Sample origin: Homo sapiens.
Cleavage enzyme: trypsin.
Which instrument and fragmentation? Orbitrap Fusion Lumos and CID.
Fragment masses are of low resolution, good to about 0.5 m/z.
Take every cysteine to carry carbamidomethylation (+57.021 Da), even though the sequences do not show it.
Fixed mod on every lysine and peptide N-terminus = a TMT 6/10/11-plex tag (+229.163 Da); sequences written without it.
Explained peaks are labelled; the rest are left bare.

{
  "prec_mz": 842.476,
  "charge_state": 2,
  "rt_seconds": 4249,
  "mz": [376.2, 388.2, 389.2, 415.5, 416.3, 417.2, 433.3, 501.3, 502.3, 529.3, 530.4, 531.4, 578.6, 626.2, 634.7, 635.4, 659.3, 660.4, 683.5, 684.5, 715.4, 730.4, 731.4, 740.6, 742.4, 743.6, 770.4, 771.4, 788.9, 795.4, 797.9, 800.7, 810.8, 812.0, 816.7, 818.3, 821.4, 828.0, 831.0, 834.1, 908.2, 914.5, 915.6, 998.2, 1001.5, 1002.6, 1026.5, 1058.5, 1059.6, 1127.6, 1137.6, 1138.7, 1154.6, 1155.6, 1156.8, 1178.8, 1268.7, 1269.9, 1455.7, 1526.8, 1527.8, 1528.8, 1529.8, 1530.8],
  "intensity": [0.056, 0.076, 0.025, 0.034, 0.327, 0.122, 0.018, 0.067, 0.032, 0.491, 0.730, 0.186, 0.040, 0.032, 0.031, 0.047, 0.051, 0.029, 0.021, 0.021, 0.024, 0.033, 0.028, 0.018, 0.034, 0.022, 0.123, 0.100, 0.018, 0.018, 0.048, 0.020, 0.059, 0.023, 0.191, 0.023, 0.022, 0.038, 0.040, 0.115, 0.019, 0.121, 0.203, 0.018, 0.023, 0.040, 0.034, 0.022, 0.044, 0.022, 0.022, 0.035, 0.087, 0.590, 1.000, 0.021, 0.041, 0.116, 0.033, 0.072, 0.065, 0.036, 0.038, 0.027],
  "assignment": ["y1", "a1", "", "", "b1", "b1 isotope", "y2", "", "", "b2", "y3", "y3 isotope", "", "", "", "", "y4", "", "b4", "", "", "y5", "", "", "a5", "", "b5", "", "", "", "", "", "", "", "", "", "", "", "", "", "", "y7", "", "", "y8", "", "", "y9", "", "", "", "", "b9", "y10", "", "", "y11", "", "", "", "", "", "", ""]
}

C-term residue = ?
Lysine [K].

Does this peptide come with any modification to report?
No modifications to list.

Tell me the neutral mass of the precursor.
1682.937 Da = 2 × (m/z − 1.00728).

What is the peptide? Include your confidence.
WLPGSPSAEPGK
Confidence in the match: secure, 99%

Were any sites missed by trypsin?
It has none.

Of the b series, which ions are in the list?
b1, b2, b4, b5 and b9.

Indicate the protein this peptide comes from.
Macrophage mannose receptor 1 (MRC1, P22897), residues 303 to 314.